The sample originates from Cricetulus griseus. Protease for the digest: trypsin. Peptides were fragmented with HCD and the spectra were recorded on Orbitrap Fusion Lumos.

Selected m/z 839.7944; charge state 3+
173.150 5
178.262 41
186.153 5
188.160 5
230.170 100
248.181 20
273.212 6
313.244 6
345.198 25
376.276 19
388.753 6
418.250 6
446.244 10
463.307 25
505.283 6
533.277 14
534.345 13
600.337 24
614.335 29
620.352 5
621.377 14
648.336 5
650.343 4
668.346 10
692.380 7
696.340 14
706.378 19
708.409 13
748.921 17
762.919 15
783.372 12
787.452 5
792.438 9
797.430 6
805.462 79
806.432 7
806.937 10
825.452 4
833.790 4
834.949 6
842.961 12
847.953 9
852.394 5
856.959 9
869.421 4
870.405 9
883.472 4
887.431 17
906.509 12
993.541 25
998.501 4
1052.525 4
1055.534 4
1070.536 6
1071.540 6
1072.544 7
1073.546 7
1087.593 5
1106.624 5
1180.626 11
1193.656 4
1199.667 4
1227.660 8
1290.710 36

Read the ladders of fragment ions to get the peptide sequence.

The 3+ precursor at m/z 839.7944 corresponds to a neutral mass of 2516.361 Da.

Here is the y series, read from the C-terminus and starting from water plus a proton (19.018):
y1 376.276: +357.258 = K(+229.16)
y2 463.307: +87.031 = S
y3 534.345: +71.038 = A
y4 621.377: +87.032 = S
y5 708.409: +87.032 = S
y6 805.462: +97.053 = P
y7 906.509: +101.047 = T
y8 993.541: +87.032 = S
y9 1106.624: +113.083 = L/I
y10 1193.656: +87.032 = S
y11 1290.710: +97.054 = P
From the final y ion to the full peptide (MH+): 1226.66 = a gap, left open

b series read N-terminus first; origin at a proton (1.007):
b1 345.198: +344.191 = D with the terminal +229.16
b2 446.244: +101.046 = T
b3 533.277: +87.033 = S
b4 696.340: +163.063 = Y
b5 783.372: +87.032 = S
b6 870.405: +87.033 = S
b7 1227.660: +357.255 = K(+229.16)

The matching sequence is (+229.16)-DTSYSSK(+229.16)PSLSTPSSASK(+229.16), which has a calculated mass of 2516.358 Da. Note that the steps do not separate L from I.

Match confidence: 0.99
Peak identities: 376.28 [y1 +K(+229.16)] | 463.31 [y2 +S] | 534.35 [y3 +A] | 621.38 [y4 +S] | 708.41 [y5 +S] | 805.46 [y6 +P] | 906.51 [y7 +T] | 993.54 [y8 +S] | 1106.62 [y9 +L] | 1193.66 [y10 +S] | 1290.71 [y11 +P] | 345.20 [b1 +(+229.16)-D] | 446.24 [b2 +T] | 533.28 [b3 +S] | 696.34 [b4 +Y] | 783.37 [b5 +S] | 870.41 [b6 +S] | 1227.66 [b7 +K(+229.16)] | 614.34 [b7^2+] | 706.38 [b9^2+ +PS] | 762.92 [b10^2+ +L] | 806.43 [b11^2+ +S] | 856.96 [b12^2+ +T] | 787.45 [y6-H2O] | 852.39 [b6-H2O] | 797.43 [b11-H2O^2+] | 847.95 [b12-H2O^2+] | 418.25 [a2] | 505.28 [a3] | 668.35 [a4] | 1199.67 [a7] | 833.79 [prec-H2O^3+] | 230.17 [intact tag] | 806.94 [b11^2+ isotope]